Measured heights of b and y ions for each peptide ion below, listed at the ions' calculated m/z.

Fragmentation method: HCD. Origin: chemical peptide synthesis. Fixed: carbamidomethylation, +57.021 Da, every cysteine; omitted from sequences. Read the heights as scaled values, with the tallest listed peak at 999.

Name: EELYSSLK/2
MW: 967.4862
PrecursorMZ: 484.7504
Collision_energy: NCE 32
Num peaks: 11
147.113 303 y1
259.092 192 b2
260.197 206 y2
299.166 27 y5++
347.229 231 y3
355.708 78 y6++
372.177 33 b3
434.261 998 y4
597.324 999 y5
710.408 535 y6
839.451 59 y7

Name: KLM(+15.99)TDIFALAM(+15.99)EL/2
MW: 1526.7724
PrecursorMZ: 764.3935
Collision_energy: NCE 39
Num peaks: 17
132.102 223 y1
242.186 54 b2
359.694 17 b6++
389.222 80 b3
408.180 281 y3
433.228 133 b7++
468.747 209 b8++
479.217 54 y4
490.269 39 b4
525.289 31 b9++
592.301 11 y5
605.296 278 b5
718.380 495 b6
865.449 431 b7
936.486 999 b8
1049.570 134 b9
1120.607 77 b10

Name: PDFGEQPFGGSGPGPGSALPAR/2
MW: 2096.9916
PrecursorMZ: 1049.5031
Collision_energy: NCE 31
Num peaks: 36
175.119 53 y1
213.087 172 b2
246.156 11 y2
343.209 317 y3
360.155 92 b3
417.177 74 b4
456.293 72 y4
527.330 41 y5
546.219 166 b5
590.807 6 y14++
614.362 30 y6
671.383 19 y7
674.278 215 b6
712.868 125 y16++
768.436 99 y8
771.331 21 b7
776.897 5 y17++
825.458 28 y9
918.399 27 b8
922.510 181 y10
943.463 12 y20++
975.421 14 b9
979.532 198 y11
1032.442 15 b10
1066.564 104 y12
1119.474 18 b11
1123.585 123 y13
1176.496 15 b12
1180.607 263 y14
1327.675 90 y15
1330.570 5 b14
1424.728 999 y16
1552.787 80 y17
1681.829 18 y18
1738.851 39 y19
1755.797 10 b19

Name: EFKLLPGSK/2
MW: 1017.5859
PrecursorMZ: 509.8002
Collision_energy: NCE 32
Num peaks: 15
147.113 154 y1
234.145 100 y2
277.118 39 b2
291.166 85 y3
371.745 180 y7++
388.219 999 y4
405.213 23 b3
445.279 96 y8++
501.303 857 y5
518.297 79 b4
614.387 423 y6
631.381 38 b5
742.482 226 y7
872.488 15 b8
889.551 10 y8

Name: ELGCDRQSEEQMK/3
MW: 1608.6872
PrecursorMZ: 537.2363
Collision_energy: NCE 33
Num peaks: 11
147.113 335 y1
278.153 118 y2
406.212 29 y3
518.248 144 y8++
535.254 98 y4
575.761 402 y9++
655.777 150 y10++
664.297 58 y5
666.778 50 b11++
684.288 999 y11++
740.830 107 y12++

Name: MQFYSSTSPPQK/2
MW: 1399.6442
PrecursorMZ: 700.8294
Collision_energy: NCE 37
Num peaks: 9
147.113 65 y1
260.106 611 b2
372.224 216 y3
407.175 54 b3
469.277 999 y4
556.309 134 y5
831.421 139 y8
994.484 129 y9
1141.552 143 y10

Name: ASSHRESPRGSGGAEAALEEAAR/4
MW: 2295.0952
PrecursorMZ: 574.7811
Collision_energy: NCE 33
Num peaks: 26
159.076 24 b2
175.119 36 y1
246.156 9 y2
317.193 47 y3
344.685 13 y6++
422.869 9 b13+++
446.236 107 y4
489.563 23 b15+++
513.242 22 b16+++
574.615 32 b18+++
575.278 999 y5
605.290 30 b12++
616.299 20 y13++
633.800 33 b13++
668.311 12 b6
669.319 86 b14++
684.323 10 b21+++
684.339 10 y20+++
688.362 92 y6
713.349 21 y21+++
733.840 227 b15++
742.360 11 y22+++
759.400 51 y7
769.359 136 b16++
804.877 191 b17++
861.419 35 b18++

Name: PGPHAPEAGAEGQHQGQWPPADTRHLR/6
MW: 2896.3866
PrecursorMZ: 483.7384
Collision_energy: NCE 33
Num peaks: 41
155.081 17 b2
175.119 82 y1
195.100 12 b4++
230.619 10 b5++
252.134 3 b3
279.145 9 b6++
288.203 13 y2
322.514 6 y8+++
341.709 371 y5++
343.666 53 b7++
354.865 51 y9+++
379.185 65 b8++
389.193 51 b4
399.222 13 y6++
407.696 89 b9++
425.262 30 y3
434.741 42 y7++
443.214 48 b10++
460.230 156 b5
483.267 999 y8++
488.892 9 b15+++
507.736 27 b11++
507.899 25 b16+++
531.794 409 y9++
536.246 13 b12++
550.585 12 b17+++
557.283 6 b6
600.276 5 b13++
624.833 16 y10++
668.805 17 b14++
682.411 20 y5
686.326 37 b7
732.834 18 b15++
757.363 29 b8
761.345 59 b16++
781.403 11 y13++
814.384 51 b9
825.374 80 b17++
885.421 29 b10
1014.464 6 b11
1199.544 7 b13

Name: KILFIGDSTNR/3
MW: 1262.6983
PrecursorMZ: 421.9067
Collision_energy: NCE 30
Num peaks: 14
175.119 147 y1
239.124 14 y4++
242.186 39 b2
289.162 197 y2
355.270 149 b3
390.210 323 y3
477.242 831 y4
502.339 829 b4
592.269 379 y5
615.423 70 b5
649.290 999 y6
672.444 38 b6
762.374 27 y7
787.471 36 b7

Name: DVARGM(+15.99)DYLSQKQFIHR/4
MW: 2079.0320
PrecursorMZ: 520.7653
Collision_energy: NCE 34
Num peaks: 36
156.593 22 y2++
175.119 679 y1
213.135 11 y3++
215.103 455 b2
221.624 9 b4++
286.140 18 b3
286.669 16 y4++
312.178 472 y2
323.652 50 b6++
348.530 43 y8+++
350.698 39 y5++
381.166 64 b7++
386.224 41 y9+++
414.746 245 y6++
425.262 260 y3
440.579 12 y10+++
442.241 37 b4
462.698 24 b8++
478.775 77 y7++
522.291 781 y8++
572.330 433 y4
578.833 407 y9++
598.974 48 y14+++
622.653 999 y15+++
646.298 99 b6
655.676 29 y16+++
660.365 115 y10++
700.389 432 y5
717.878 52 y11++
754.862 12 b13++
761.325 202 b7
819.906 15 y13++
828.484 179 y6
924.388 72 b8
956.542 46 y7
1043.574 55 y8

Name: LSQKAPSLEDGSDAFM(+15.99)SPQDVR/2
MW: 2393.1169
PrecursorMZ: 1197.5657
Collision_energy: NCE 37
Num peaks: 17
175.119 182 y1
201.123 76 b2
274.187 999 y2
329.182 115 b3
389.214 47 y3
457.277 118 b4
528.314 626 b5
614.326 345 y5
701.358 183 y6
848.393 48 y7
995.461 27 y8
1033.478 22 y19++
1066.499 98 y9
1325.579 85 y12
1440.606 29 y13
1569.649 22 y14
1866.817 64 y17